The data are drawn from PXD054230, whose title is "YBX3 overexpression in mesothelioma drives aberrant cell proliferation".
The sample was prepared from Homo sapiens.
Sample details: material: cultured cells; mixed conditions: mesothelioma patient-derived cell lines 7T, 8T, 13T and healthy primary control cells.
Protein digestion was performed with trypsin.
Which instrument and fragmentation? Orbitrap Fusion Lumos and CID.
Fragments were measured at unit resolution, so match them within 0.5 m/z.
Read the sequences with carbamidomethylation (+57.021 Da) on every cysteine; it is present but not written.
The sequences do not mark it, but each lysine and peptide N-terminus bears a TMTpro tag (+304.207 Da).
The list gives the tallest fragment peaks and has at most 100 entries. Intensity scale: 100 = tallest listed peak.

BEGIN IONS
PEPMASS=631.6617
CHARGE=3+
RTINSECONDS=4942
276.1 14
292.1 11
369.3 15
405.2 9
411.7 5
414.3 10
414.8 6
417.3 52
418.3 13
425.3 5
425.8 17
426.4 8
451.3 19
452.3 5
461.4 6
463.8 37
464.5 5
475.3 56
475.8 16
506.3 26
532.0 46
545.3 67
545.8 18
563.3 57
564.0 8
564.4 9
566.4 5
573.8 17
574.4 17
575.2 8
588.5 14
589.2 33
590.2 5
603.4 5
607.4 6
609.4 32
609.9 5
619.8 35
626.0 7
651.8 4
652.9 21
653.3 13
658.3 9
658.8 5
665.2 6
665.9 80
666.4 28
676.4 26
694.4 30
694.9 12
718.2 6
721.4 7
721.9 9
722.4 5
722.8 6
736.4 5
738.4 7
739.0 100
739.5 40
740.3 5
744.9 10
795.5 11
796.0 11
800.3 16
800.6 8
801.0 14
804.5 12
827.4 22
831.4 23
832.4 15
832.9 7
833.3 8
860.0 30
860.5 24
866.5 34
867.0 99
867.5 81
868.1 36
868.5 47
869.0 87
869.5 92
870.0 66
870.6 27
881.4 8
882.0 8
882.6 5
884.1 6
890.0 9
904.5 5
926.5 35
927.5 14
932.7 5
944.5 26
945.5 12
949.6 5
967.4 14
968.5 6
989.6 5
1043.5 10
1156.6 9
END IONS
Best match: MYEVVYQIGTETR 90%
Calculated mass: 1891.9674 Da | Protein: Prenylcysteine oxidase 1 (PCYOX1, Q9UHG3) | Neutral mass: 1891.963 Da
Fragment assignments:
665.9	b8++
545.3	b6++
563.3	y5
926.5	b5
609.4	b7++
694.4	b9++
860.0	b12++
676.4	y6
506.3	y4
827.4	b4
967.4	y8
927.5	b5 isotope
276.1	y2
804.5	y7
744.9	b10++
405.2	y3
968.5	y8 isotope